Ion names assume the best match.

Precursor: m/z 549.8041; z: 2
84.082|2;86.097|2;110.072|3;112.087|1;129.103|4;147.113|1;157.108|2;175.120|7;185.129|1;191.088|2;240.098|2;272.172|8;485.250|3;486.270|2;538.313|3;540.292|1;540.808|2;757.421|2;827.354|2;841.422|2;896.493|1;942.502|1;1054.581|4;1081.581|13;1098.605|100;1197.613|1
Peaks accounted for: 112.087 is imm R-NH3; 157.108 is y1-H2O; 175.120 is y1; 538.313 is b5; 540.808 is parent-H2O++; 757.421 is y7; 942.502 is y9; 1098.605 is parent
Candidate sequences:
  RGQPVPSTTR	90%
Mods: none
Molecular formula: C45H79N17O15
Precursor mass error: -0.5 ppm
Matched intensity: 69%
Bonds covered: 4 of 9
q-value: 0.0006
Organism: Streptomyces rimosus
Neutral mass: 1097.594 Da

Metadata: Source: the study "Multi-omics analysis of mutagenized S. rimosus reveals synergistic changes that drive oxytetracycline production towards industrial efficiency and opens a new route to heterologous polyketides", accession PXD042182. Sample from Streptomyces rimosus subsp. rimosus. Sample details: material: cells. Digestion: trypsin. Analysis was carried out on Q Exactive HF. Peaks come from MaxQuant's processed lists, in which most multiply charged fragments are given as 1+.